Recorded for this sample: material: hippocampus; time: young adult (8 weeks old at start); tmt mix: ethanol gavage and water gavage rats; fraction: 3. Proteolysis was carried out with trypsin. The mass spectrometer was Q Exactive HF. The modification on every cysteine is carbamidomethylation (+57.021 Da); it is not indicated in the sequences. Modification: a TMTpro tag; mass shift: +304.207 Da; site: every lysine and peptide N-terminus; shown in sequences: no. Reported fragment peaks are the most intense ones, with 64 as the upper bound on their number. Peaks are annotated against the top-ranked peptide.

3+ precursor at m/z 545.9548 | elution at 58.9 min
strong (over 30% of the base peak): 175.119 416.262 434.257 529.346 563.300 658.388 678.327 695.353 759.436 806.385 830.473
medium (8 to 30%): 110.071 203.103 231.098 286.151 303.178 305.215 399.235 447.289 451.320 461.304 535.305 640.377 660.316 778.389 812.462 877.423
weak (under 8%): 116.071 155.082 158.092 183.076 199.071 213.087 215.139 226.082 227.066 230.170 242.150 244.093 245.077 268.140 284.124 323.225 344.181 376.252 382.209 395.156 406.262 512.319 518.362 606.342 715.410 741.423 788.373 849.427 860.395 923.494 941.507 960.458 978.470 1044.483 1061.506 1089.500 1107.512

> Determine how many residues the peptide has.
11 residues in total.

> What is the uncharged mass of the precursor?
With 1.00728 as the proton mass, (m/z − 1.00728) × 3 = 1634.843 Da.

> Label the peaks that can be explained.
b3 678.327 | y6 759.436 | b2 563.300 | y4 529.346 | b1 434.257 | y5 658.388 | b4 806.385 | y3 416.262 | y7 830.473 | y1 175.119 | y2 303.178 | b5 877.423 | cleaved tag 305.215 | y2-NH3 286.151 | y7-H2O 812.462 | int TE 231.098 | y5-H2O 640.377 | b3-H2O 660.316 | int TE-CO 203.103 | a4 778.389 | a2 535.305 | y3-NH3 399.235 | int ED-H2O 227.066 | int DQ 244.093 | int ED 245.077 | int TEI 344.181 | b6-H2O 960.458 | a1 406.262 | int LQ 242.150 | y6-H2O 741.423 | y1-NH3 158.092 | b7 1107.512 | b7-H2O 1089.500 | y8-NH3 941.507 | b5-NH3 860.395 | a5 849.427 | int TE-H2O 213.087 | b6 978.470 | y4-NH3 512.319 | b4-H2O 788.373

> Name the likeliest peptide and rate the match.
EEDQATEILQR
Match confidence: 99%

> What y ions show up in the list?
y1, y2, y3, y4, y5, y6 and y7.

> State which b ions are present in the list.
b1, b2, b3, b4, b5, b6 and b7.

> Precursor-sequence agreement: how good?
Error -0.6 ppm vs. calculated m/z 545.9551.

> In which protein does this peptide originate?
Solute carrier family 2, facilitated glucose transporter member 3 (Slc2a3, Q07647), residues 218 to 228.